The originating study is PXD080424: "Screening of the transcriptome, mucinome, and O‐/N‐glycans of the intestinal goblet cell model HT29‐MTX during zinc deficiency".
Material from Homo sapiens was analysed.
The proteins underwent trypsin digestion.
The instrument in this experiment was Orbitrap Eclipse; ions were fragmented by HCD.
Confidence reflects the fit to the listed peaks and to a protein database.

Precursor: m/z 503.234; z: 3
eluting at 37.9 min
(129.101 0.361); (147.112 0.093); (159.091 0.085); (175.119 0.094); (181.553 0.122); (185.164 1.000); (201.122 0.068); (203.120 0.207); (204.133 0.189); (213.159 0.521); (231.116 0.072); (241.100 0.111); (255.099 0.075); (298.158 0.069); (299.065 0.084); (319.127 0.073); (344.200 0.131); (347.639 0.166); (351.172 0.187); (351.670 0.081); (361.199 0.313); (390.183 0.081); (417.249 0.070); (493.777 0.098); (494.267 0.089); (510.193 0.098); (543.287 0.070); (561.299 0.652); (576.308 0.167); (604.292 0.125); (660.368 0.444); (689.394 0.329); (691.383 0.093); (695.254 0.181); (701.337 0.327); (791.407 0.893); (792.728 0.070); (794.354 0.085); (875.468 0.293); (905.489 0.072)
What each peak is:
mz,ion
175.119,y(1)
361.199,y(2)
604.292,y(4)
701.337,y(5)
351.172,y(5)(2+)
255.099,b(4)(2+)
319.127,b(6)(2+)
347.639,b(7)(2+)
159.091,imm. W
Proposed peptides:
1. QC(cam)T(-h2o)HAGGLPQDWR (85%)
2. none of these (15%)
Mods: carbamidomethylation on C2 and dehydration on T3; Bonds covered: 7 of 12; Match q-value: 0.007; Protein: Mucin-5AC (MUC5AC, P98088); Species: Homo sapiens; Precursor neutral mass: 1506.680 Da